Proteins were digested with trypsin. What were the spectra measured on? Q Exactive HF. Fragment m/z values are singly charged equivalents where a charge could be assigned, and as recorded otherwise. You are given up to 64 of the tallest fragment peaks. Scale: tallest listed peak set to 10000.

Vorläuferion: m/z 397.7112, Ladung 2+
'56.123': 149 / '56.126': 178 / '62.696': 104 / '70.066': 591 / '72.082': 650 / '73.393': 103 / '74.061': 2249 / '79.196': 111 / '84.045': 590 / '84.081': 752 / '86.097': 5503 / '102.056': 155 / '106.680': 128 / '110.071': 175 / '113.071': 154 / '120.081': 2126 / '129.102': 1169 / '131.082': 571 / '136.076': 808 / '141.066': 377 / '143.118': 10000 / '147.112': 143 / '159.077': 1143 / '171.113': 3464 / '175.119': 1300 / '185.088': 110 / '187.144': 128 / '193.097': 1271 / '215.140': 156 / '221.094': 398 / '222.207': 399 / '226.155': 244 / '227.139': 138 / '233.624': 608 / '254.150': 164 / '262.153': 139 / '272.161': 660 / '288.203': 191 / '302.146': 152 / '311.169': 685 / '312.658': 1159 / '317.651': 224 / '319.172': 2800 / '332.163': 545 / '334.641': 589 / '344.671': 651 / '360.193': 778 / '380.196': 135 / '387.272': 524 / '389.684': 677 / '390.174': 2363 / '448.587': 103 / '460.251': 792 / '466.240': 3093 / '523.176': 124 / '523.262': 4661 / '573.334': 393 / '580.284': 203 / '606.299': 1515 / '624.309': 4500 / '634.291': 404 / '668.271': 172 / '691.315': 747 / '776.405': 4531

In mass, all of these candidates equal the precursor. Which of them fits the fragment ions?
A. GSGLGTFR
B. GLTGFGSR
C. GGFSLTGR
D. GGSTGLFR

B - GLTGFGSR.

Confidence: 99%
Fragment ions: 74.061 imm. T | 86.097 imm. L/I | 120.081 imm. F | 131.082 int(TG-CO) | 141.066 int(TG-H2O) | 143.118 a2 | 159.077 int(TG) | 171.113 b2 | 175.119 y1 | 187.144 int(LT-CO) | 215.140 int(LT) | 233.624 y4++ | 254.150 b3-H2O | 262.153 y2 | 272.161 b3 | 302.146 y3-NH3 | 311.169 b4-H2O | 312.658 y6++ | 319.172 y3 | 360.193 y7-H2O++ | 466.240 y4 | 523.262 y5 | 606.299 y6-H2O | 624.309 y6